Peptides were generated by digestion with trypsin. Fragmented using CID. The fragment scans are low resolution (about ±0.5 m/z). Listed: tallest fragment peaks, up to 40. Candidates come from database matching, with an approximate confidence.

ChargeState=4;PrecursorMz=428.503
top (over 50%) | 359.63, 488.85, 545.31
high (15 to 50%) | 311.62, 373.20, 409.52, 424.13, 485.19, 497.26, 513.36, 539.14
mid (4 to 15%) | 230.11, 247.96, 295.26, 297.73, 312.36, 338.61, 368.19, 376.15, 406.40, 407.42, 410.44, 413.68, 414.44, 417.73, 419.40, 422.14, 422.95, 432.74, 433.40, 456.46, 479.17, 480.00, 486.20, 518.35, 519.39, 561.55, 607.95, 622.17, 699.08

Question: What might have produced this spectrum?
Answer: [+229.1629]-LAAHLEEERGK[+229.1629]
Posterior probability: 99%

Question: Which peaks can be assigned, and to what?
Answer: 545.31 -> y7(2+) | 488.85 -> y6(2+) | 359.63 -> y4(2+) or b5-H2O(2+) | 311.62 -> b4(2+) | 497.26 -> b7(2+) | 485.19 -> b3 | 432.74 -> b6(2+) | 368.19 -> b5(2+) | 376.15 -> y1 | 622.17 -> b4 | 486.20 -> b3 iso1 | 295.26 -> y3(2+)

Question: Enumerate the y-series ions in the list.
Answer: y1, y3, y6 and y7.

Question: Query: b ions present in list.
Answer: b3, b4, b5, b6 and b7.

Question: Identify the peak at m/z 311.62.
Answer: At m/z 311.62 the ion is b4(2+), which denotes the first 4 residues (LAAH), charge 2+.

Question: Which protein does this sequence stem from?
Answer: Cortactin-binding protein 2 (Cttnbp2, B9EJA2), residues 155 to 165.